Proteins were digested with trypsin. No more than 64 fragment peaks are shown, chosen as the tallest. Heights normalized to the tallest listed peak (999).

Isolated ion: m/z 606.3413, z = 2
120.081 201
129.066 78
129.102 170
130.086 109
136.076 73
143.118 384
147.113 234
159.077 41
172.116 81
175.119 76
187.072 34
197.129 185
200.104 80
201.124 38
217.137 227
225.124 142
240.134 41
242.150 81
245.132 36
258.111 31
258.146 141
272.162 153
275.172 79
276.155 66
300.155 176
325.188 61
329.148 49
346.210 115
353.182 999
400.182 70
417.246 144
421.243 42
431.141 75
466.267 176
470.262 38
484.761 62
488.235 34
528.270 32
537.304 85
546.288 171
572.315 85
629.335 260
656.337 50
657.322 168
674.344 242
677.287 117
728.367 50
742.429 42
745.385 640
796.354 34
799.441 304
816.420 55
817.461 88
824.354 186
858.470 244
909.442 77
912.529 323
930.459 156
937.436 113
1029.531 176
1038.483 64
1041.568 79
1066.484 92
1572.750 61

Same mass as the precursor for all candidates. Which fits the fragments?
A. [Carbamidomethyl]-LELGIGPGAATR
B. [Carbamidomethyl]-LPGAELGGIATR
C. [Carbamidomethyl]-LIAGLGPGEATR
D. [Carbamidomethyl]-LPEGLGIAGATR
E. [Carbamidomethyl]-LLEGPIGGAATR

Candidate A.

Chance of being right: 0.85
Explained peaks: 143.118: a1 | 175.119: y1 | 200.104: internal GAA | 272.162: a2 | 300.155: b2 | 325.188: internal GIGP | 470.262: b4 | 572.315: y6 | 629.335: y7 | 742.429: y8 | 799.441: y9 | 912.529: y10 | 1041.568: y11